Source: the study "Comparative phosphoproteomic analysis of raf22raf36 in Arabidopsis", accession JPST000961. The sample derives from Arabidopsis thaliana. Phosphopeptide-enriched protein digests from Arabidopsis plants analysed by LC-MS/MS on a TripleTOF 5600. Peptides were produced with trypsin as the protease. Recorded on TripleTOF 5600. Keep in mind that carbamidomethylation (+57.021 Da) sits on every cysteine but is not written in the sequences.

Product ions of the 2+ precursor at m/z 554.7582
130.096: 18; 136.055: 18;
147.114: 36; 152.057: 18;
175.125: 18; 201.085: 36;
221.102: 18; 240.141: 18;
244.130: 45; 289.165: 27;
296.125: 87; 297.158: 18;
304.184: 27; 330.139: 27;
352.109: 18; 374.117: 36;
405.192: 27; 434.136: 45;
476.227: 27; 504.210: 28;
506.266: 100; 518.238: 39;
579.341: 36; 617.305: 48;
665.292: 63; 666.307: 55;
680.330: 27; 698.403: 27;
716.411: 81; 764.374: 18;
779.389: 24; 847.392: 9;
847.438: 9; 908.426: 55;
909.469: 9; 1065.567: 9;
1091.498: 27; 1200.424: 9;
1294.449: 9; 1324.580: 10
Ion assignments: no assignments
Assignment: none found
Measured neutral mass: 1107.502 Da